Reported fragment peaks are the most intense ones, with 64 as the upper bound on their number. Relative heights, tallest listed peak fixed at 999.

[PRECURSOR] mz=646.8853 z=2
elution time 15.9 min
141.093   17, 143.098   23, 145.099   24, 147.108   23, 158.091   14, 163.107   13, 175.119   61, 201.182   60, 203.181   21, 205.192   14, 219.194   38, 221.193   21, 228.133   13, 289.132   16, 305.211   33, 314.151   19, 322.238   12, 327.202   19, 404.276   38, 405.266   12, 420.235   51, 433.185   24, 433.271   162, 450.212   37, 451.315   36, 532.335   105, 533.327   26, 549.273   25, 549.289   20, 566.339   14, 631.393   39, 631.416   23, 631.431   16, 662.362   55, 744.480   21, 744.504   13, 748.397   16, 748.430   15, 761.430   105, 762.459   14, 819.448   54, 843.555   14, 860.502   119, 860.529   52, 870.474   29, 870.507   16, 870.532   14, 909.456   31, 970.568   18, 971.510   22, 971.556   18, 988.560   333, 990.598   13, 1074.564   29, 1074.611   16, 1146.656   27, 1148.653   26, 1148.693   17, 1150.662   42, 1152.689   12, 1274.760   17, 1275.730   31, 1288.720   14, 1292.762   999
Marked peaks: 175.119 y1, 450.212 y4, 549.289 y5, 662.362 y6, 761.430 y7, 860.502 y8, 433.271 b1, 532.335 b2, 631.416 b3, 744.504 b4, 843.555 b5, 158.091 y1-NH3, 289.132 y2-NH3, 433.185 y4-NH3, 1292.762 prec, 305.211 whole tag
Peptide call: [iTRAQ8plex]-QVVLVGSMR - 99%
Mods: an iTRAQ 8-plex tag on the N-terminus
Monoisotopic mass: 1291.7589 Da
Matched intensity: 55%
Backbone bonds with an ion: 6 of 8
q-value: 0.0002
Protein match: NAD(P)-binding domain-containing protein (Ahy_A04g019770, A0A445DGI7)
Observed mass: 1291.756 Da

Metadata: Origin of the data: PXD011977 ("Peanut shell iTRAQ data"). Derived from Arachis hypogaea. Sample conditions: run type: fraction series; material: shell; extract: high-pH reversed-phase peptide fraction; itraq channels: mixed treatment conditions. Peptides were generated by digestion with trypsin. Recorded on TripleTOF 5600.